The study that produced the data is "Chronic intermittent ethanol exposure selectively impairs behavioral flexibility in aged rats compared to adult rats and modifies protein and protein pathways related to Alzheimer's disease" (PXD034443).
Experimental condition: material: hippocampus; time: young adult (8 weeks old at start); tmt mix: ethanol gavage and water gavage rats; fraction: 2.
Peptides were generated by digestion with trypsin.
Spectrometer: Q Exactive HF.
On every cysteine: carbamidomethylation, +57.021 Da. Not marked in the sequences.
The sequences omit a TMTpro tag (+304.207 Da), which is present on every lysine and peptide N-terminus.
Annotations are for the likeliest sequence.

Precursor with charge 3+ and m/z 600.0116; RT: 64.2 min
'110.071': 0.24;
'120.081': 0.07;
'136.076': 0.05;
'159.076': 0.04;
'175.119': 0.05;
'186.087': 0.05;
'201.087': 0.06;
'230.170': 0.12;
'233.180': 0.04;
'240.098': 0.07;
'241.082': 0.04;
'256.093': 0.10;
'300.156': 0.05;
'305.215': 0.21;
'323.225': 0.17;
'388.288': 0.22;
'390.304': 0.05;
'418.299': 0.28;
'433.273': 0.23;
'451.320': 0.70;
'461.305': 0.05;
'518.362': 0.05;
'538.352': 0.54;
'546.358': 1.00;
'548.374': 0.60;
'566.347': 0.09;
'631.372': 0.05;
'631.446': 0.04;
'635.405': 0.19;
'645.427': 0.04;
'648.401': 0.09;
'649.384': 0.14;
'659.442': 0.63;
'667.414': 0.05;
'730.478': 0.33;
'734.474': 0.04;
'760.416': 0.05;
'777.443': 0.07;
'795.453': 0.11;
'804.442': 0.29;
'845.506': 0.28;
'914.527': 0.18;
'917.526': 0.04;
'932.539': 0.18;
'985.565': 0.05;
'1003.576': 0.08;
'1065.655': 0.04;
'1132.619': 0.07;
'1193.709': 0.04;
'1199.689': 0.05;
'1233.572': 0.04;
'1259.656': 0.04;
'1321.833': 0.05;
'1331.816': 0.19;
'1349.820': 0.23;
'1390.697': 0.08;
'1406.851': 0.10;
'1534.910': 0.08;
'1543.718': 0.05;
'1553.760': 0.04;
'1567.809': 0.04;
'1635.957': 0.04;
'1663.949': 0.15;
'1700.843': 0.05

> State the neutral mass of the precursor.
The expression (m/z − 1.00728) × 3 evaluates to 1797.013 Da.

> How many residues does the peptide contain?
Length: 11 residues.

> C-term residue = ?
K, that is, lysine.

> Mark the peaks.
m/z 451.320: y1 +K
m/z 538.352: y2 +S
m/z 795.453: y4 +EQ
m/z 418.299: b1 +I
m/z 546.358: b2 +Q
m/z 659.442: b3 +L
m/z 730.478: b4 +A
m/z 845.506: b5 +D
m/z 932.539: b6 +S
m/z 1003.576: b7 +A
m/z 1132.619: b8 +E
m/z 648.401: y3-H2O
m/z 649.384: y3-NH3
m/z 777.443: y4-H2O
m/z 914.527: b6-H2O
m/z 985.565: b7-H2O
m/z 390.304: a1
m/z 518.362: a2
m/z 631.446: a3
m/z 159.076: internal SA
m/z 201.087: internal AE
m/z 300.156: internal LAD
m/z 305.215: intact tag

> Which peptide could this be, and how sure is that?
- IQLADSAEQSK (99%)

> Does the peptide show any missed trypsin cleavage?
Missed cleavages: none.